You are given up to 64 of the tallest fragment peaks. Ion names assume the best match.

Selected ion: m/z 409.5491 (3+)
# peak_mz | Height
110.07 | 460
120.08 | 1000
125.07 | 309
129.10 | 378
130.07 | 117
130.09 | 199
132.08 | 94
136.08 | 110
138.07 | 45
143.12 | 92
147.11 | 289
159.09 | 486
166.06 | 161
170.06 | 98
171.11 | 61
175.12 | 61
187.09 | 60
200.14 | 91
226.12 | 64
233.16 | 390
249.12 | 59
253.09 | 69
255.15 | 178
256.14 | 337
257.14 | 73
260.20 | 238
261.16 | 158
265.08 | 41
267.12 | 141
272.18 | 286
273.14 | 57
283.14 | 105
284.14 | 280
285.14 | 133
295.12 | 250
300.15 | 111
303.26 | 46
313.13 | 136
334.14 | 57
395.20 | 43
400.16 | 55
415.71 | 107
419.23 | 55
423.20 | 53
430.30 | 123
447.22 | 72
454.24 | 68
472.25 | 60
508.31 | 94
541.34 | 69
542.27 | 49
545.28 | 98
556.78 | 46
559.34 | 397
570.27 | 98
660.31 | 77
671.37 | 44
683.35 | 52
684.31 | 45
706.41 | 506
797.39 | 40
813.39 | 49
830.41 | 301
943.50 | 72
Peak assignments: y1 +K = 147.11 | y2 +N = 261.16 | y4 +HF = 545.28 | y4^2+ = 273.14 | y5 +D = 660.31 | y7 +GL = 830.41 | y7^2+ = 415.71 | y8 +L = 943.50 | y8^2+ = 472.25 | b2 +PW = 284.14 | b4 +LG = 454.24 | y1-H2O = 129.10 | y1-NH3 = 130.09 | y7-NH3 = 813.39 | y9-NH3^2+ = 556.78 | a2 = 256.14 | internal LG-CO = 143.12 | internal LG = 171.11 | internal DH = 253.09 | internal HF = 285.14 | internal DHF = 400.16 | internal GLDH = 423.20 | imm(H) = 110.07 | imm(F) = 120.08 | imm(W) = 159.09
Candidates, best first:
* PWLGLDHFNK: high, 90%
Error: +0.9 ppm
Bond coverage: 7 of 9
Precursor neutral mass: 1225.625 Da
Order taken from the database: P1-W2, H7-F8

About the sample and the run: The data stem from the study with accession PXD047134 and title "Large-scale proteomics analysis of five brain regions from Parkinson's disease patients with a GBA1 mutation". Taxonomy: Homo sapiens. Protease for the digest: trypsin. Instrument and fragmentation method: Q Exactive HF, HCD.